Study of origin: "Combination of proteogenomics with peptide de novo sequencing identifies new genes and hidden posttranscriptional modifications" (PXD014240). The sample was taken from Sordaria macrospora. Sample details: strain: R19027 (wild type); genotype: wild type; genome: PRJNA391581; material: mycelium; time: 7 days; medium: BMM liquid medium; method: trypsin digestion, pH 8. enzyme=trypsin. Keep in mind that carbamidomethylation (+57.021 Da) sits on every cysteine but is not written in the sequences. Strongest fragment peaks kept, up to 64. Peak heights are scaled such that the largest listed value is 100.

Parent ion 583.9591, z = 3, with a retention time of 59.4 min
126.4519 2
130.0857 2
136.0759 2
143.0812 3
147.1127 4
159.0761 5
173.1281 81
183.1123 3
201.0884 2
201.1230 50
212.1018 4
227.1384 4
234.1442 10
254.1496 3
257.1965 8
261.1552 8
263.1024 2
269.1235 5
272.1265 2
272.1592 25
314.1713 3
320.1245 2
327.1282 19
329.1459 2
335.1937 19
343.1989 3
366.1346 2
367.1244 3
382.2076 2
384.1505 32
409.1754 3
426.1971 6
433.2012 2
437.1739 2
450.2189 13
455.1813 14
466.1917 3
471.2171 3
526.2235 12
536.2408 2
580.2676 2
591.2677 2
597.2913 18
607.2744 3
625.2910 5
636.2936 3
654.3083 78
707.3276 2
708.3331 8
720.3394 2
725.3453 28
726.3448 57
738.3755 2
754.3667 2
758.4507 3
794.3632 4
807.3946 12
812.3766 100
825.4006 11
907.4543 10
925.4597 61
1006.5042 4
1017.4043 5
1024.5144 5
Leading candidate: SLAAGPNDVLSAGFDTSK
Assignment confidence: 0.99
Modified residues: none | Formula: C75H120N20O28 | Monoisotopic mass: 1748.8581 Da | Bonds covered: 13 of 17 | Protein: D-isomer specific 2-hydroxyacid dehydrogenase NAD-binding domain-containing protein (SMACR_09303, A0A8S8ZUD4) | Peptide ends: one end was not made by the enzyme
Identified fragments:
y1-NH3	130.09
int(AA)	143.08
y1	147.11
int(SA)	159.08
a2	173.13
b2-H2O	183.11
b2	201.12
int(PN)	212.10
y2	234.14
b3-H2O	254.15
int(FD)	263.10
int(GPN)	269.12
b3	272.16
int(GFD)	320.12
int(PND)	327.13
int(NDV)	329.15
y3	335.19
b4	343.20
b5-H2O	382.21
int(GPND)	384.15
int(PNDV)	426.20
y4	450.22
y5	597.29
y6-H2O	636.29
y6	654.31
y7-H2O	707.33
b8-H2O	708.33
y7	725.35
b8	726.34
y8-H2O	794.36
b9-H2O	807.39
y8	812.38
b9	825.40
y9-H2O	907.45
y9	925.46